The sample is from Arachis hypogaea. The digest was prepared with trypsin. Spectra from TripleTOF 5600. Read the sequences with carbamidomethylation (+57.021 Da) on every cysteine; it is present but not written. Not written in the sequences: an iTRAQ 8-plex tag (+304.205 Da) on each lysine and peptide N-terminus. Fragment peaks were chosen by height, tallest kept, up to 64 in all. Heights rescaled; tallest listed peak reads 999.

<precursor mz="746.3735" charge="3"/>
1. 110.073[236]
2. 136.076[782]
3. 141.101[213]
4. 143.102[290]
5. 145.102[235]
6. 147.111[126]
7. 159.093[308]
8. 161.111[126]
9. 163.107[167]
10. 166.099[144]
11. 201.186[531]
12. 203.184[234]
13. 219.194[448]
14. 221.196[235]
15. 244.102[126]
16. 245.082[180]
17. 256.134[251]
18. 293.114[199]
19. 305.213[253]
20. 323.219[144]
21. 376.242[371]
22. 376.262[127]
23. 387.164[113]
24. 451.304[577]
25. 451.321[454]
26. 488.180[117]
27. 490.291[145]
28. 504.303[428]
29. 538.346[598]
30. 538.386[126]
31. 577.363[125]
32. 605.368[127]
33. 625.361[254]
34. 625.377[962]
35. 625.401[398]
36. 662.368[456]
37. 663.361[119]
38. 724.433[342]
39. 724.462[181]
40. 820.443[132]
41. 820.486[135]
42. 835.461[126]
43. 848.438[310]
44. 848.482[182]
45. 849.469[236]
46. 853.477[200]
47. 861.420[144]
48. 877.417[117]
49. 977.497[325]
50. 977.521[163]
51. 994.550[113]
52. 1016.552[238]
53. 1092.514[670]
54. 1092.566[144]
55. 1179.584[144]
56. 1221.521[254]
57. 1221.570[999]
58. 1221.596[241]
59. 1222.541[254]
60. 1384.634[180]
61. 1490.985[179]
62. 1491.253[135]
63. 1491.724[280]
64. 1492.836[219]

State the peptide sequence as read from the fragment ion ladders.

The precursor, m/z 746.3735 with charge state 3+, has neutral mass 2236.099 Da.

Reading the y ions from the C-terminus, with water plus a proton (19.018) as the start:
y1 451.321: +432.303 = K(+304.21)
y2 538.346: +87.025 = S
y3 625.377: +87.031 = S
y4 724.462: +99.085 = V
y6 1016.552: +292.090 = a gap consistent with E + Y
Taking the last y ion from MH+ leaves 1220.55 = an unassigned stretch

b ions read from the N-terminal end; the starting point is a proton (1.007):
b1 376.242: +375.235 = A with the terminal +304.21
b2 504.303: +128.061 = Q
b3 605.368: +101.065 = T
b 977.497: +372.129 = an unassigned stretch
b 1092.514: +115.017 = D
b 1221.570: +129.056 = E
b 1384.634: +163.064 = Y

Between the cleavages of b 1384.634 and y 724.462, by the precursor mass: 129.02 = E

Result: AQT<gap 372.129>DEYEVSSK, incomplete where a mass is shown.

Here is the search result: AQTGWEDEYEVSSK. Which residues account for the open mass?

The gap of 372.129 is GWE, calculated 372.143.
Total: 2236.111 Da calculated, 2236.099 Da from the precursor.

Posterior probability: 99%
Fragment annotation: 451.321 = y1 +K | 538.346 = y2 +S | 625.377 = y3 +S | 724.462 = y4 +V | 853.477 = y5 +E | 1016.552 = y6 +Y | 376.242 = b1 +A | 504.303 = b2 +Q | 605.368 = b3 +T | 662.368 = b4 +G | 848.438 = b5 +W | 977.497 = b6 +E | 1092.514 = b7 +D | 1221.570 = b8 +E | 1384.634 = b9 +Y | 577.363 = a3 | 293.114 = int EY | 136.076 = imm Y | 159.093 = imm W | 305.213 = tag ion